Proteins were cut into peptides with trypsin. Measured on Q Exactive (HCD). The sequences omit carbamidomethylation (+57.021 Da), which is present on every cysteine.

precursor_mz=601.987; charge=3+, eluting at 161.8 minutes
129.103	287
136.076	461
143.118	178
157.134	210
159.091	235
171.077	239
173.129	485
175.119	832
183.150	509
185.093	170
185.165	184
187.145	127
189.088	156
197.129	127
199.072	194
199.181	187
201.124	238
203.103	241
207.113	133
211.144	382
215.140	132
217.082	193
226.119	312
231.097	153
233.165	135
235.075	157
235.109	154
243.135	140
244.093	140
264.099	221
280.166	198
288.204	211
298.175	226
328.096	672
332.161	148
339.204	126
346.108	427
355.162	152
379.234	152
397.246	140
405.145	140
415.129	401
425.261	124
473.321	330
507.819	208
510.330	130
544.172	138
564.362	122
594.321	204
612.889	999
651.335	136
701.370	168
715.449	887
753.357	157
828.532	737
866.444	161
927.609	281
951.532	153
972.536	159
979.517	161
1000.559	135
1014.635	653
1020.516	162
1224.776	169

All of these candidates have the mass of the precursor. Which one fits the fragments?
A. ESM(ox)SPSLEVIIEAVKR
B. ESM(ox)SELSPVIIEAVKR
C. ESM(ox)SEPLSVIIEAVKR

Option C: ESM(ox)SEPLSVIIEAVKR. b and y ions with a match: 6 for A, 8 for B and 11 for C.

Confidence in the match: 99%
Fragment matches:
m/z 612.889: y11^2+
m/z 715.449: y6
m/z 175.119: y1
m/z 828.532: y7
m/z 1014.635: y9
m/z 346.108: b3-H2O
m/z 473.321: y4
m/z 927.609: y8
m/z 298.175: int(PLS)
m/z 507.819: y9^2+
m/z 280.166: int(PLS-H2O)
m/z 199.072: b2-H2O
m/z 217.082: b2
m/z 1224.776: y11
m/z 189.088: a2
m/z 397.246: int(PLSV)
m/z 510.330: int(PLSVI)
m/z 564.362: y10^2+